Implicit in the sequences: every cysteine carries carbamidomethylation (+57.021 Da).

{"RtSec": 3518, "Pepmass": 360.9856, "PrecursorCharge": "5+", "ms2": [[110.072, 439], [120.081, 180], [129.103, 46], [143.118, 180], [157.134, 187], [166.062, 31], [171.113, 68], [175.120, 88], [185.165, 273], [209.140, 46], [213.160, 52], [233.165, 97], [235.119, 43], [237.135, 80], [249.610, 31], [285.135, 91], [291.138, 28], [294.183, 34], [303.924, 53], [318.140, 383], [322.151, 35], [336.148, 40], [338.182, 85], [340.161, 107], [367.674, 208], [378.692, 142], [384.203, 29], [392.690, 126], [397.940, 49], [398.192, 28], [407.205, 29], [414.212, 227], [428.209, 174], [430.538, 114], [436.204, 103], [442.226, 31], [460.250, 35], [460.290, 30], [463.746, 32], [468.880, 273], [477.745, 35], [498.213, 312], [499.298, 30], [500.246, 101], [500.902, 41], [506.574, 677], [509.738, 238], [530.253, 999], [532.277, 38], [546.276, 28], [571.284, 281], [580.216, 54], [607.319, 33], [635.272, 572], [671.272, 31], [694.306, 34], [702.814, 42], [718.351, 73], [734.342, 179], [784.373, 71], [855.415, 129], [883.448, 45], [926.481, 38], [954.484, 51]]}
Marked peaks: 110.072 [imm(H)] | 120.081 [imm(F)] | 143.118 [internal VA-CO] | 171.113 [internal VA] | 175.120 [y1] | 185.165 [a2] | 209.140 [internal HV-CO] | 213.160 [b2] | 237.135 [internal HV] | 249.610 [y3 2+] | 285.135 [internal FH] | 291.138 [y6 3+] | 318.140 [y4 2+] | 338.182 [y2] | 340.161 [y7 3+] | 367.674 [y5 2+] | 384.203 [internal FHV] | 430.538 [y9 3+] | 436.204 [y6 2+] | 468.880 [y10 3+] | 498.213 [y3] | 500.246 [internal LDRD] | 506.574 [y11 3+] | 509.738 [y7 2+] | 530.253 [y12 3+] | 635.272 [y4] | 694.306 [y10-NH3 2+] | 702.814 [y10 2+] | 734.342 [y5]
Possible sequences:
1) IVALDRDFHVHCYR	very high, 99%
PTMs: only the fixed ones | Calculated monoisotopic mass: 1799.8890 Da | From protein: Lipoma-preferred partner homolog (Lpp, Q8BFW7) | Neutral mass: 1799.892 Da | Residues the ladder does not order: I1-V2, R6-D7

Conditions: Sample species: Mus musculus. The sample: genotype: wild type; health: healthy. enzyme=trypsin. The spectra come from Q Exactive HF-X, and fragmentation was by HCD.